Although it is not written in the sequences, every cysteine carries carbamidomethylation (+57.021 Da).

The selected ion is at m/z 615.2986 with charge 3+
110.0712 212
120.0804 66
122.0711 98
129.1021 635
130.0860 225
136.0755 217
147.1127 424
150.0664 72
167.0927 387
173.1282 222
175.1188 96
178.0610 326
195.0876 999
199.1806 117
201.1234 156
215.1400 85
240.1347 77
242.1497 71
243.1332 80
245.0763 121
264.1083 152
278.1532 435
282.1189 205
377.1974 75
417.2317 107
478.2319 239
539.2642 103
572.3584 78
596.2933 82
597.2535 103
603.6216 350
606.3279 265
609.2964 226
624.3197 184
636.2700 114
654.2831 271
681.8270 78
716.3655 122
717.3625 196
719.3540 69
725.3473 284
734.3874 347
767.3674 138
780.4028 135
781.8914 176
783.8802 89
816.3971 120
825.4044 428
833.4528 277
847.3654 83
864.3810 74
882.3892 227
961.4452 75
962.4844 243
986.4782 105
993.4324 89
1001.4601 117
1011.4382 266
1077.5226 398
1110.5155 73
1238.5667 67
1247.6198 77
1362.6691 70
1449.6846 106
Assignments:
ion	m/z
imm(H)	110.0712
y1-H2O	129.1021
y1-NH3	130.0860
y1	147.1127
a2	167.0927
internal SL-CO	173.1282
b2	195.0876
internal SL	201.1234
internal DE	245.0763
b3-H2O	264.1083
y2	278.1532
b3	282.1189
b4-H2O	377.1974
y7²⁺	417.2317
y4	478.2319
y9²⁺	539.2642
y16³⁺	596.2933
b6	597.2535
y5	606.3279
precursor-H2O³⁺	609.2964
y11²⁺	624.3197
b7-H2O	636.2700
b7	654.2831
y12²⁺	681.8270
y6-H2O	716.3655
y6-NH3	717.3625
b14²⁺	719.3540
y13²⁺	725.3473
y6	734.3874
b8	767.3674
y14²⁺	781.8914
b15²⁺	783.8802
y15-H2O²⁺	816.3971
y15²⁺	825.4044
y7	833.4528
b9-H2O	864.3810
b9	882.3892
y8	962.4844
b10-H2O	993.4324
b10	1011.4382
y9	1077.5226
b11	1110.5155
b12	1238.5667
y11	1247.6198
y12	1362.6691
y13	1449.6846
Proposed peptide: GHSLSDGLDEVQKAEMK - 0.99
Mods: none
Formula: C76H126N22O29S
Mass error: -2.3 ppm
Explained intensity: 82%
Bond coverage: 16 of 16
Source protein: Metaxin-2 (Mtx2, O88441)
Organism: Mus musculus
Neutral mass: 1842.874 Da
Order not shown by the fragments: none

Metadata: Organisms in this study: Homo sapiens and Mus musculus. Conditions of this sample: strain: C57BL/6; material: cerebellum; genotype: wild type; extract: whole tissue lysate (8 M urea); method: Orbitrap Exploris 480. Enzyme used for proteolysis: trypsin. Fragmentation = HCD.